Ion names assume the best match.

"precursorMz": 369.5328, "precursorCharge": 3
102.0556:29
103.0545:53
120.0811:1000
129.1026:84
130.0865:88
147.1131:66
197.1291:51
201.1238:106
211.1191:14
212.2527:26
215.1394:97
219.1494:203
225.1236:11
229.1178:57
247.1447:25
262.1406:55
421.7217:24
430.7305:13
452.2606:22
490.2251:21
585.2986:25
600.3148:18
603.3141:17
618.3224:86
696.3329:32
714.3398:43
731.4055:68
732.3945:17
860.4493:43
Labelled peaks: 102.0556 immonium E, 120.0811 immonium F, 129.1026 y1-H2O, 130.0865 y1-NH3, 147.1131 y1, 201.1238 internal VE-CO, 219.1494 a2, 229.1178 internal VE, 247.1447 b2, 262.1406 y2, 421.7217 y7-H2O++, 430.7305 y7++, 600.3148 y5-H2O, 618.3224 y5, 731.4055 y6, 860.4493 y7
First choice: FVELAREDK (firm)
Mass error: -0.2 ppm | Intensity explained: 82% | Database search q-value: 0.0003 | Protein: Ribonucleoside-diphosphate reductase subunit alpha (nrdE, P50620) | Residues: 288-296 | Taxon: Bacillus subtilis | Precursor neutral mass: 1105.577 Da | Order not shown by the fragments: F1-V2, A5-E7

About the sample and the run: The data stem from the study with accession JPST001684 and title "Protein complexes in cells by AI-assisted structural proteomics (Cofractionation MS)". Taxonomy: Bacillus subtilis subsp. subtilis str. 168. Conditions of this sample: strain: 168. Proteolysis: trypsin. Instrument | Q Exactive.